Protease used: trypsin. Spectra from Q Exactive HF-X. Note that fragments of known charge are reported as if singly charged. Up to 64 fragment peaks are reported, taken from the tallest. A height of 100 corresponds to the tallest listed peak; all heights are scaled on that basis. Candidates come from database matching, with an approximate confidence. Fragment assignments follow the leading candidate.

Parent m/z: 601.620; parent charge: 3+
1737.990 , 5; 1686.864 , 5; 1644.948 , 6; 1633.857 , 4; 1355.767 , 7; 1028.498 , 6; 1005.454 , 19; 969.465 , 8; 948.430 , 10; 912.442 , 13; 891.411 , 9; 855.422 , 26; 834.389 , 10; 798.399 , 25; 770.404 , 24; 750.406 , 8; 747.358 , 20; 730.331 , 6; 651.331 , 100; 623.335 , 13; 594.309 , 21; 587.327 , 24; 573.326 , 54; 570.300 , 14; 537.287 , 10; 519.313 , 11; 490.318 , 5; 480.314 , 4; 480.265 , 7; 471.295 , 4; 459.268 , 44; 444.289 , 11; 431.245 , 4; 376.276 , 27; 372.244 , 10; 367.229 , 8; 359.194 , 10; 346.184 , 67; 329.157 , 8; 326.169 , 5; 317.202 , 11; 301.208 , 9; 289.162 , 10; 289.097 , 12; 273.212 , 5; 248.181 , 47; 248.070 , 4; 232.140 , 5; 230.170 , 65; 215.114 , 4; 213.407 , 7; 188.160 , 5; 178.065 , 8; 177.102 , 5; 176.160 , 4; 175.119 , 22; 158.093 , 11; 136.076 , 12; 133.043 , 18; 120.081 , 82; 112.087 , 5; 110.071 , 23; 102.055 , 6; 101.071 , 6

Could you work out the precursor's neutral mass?
Result 1801.838 Da; calc: (m/z − 1.00728) × 3.

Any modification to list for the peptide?
Yes. What should be reported: a TMT 6/10/11-plex tag on the N-terminus and carbamidomethylation on C11.

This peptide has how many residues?
A total of 17 residues.

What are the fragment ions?
* 175.119 = y1+
* 232.140 = y2+
* 289.162 = y3+
* 346.184 = y4+
* 459.268 = y5+
* 587.327 = y6+
* 747.358 = y7+
* 834.389 = y8+
* 891.411 = y9+
* 948.430 = y10+
* 1005.454 = y11+
* 317.202 = b1+
* 480.265 = b2+
* 537.287 = b3+
* 594.309 = b4+
* 651.331 = b5+
* 798.399 = b6+
* 855.422 = b7+
* 912.442 = b8+
* 969.465 = b9+
* 158.093 = y1-NH3+
* 215.114 = y2-NH3+
* 329.157 = y4-NH3+
* 570.300 = y6-NH3+
* 730.331 = y7-NH3+
* 623.335 = a5+
* 770.404 = a6+
* 248.070 = int(SC[Carbamidomethyl])
* 289.097 = int(C[Carbamidomethyl]Q)
* 101.071 = imm. Q
* 112.087 = imm. R-NH3
* 120.081 = imm. F
* 133.043 = imm. C(cam)
* 136.076 = imm. Y
* 230.170 = whole tag

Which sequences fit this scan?
* [TMT6plex]-SYGGGFGGGSC[Carbamidomethyl]QLGGGR	0.99